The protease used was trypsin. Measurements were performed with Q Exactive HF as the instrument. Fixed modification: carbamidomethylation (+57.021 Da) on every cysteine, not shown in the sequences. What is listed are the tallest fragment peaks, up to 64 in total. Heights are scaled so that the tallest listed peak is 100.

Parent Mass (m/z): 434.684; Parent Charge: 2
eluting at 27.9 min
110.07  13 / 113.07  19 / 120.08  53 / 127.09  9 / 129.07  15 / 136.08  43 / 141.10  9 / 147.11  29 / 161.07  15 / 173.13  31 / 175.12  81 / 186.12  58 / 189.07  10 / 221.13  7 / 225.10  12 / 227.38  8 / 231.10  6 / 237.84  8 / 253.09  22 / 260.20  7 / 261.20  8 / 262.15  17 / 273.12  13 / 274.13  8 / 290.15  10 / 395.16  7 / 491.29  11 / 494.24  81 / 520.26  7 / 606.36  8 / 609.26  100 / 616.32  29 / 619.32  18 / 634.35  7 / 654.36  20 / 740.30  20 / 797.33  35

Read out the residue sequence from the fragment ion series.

The neutral mass is 867.353 Da for the 2+ precursor at m/z 434.684.

y ladder (C-terminus first), start = water + proton (19.018):
y1 175.12: +156.10 = R
y2 290.15: +115.03 = D
y4 494.24: +204.09 = a mass that would fit F + G
y5 609.26: +115.02 = perhaps D
y6 740.30: +131.04 = M
y7 797.33: +57.03 = G
Between the last y ion and the whole peptide (MH+): 71.03 = A

Sequence with mass gaps: AGM[gap 115.02][gap 204.09]DR.

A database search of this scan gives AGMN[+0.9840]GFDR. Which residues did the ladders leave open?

Gap 115.02 -> N[+0.9840] (115.027)
Gap 204.09 -> GF (204.090)
Its calculated mass is 867.355 Da, and the precursor gives 867.353.

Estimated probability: 99%
Ion assignments: 609.26 (y5), 175.12 (y1), 494.24 (y4), 120.08 (imm F), 797.33 (y7), 740.30 (y6), 161.07 (GM-CO internal), 129.07 (b2), 273.12 (y2-NH3), 290.15 (y2), 189.07 (GM internal)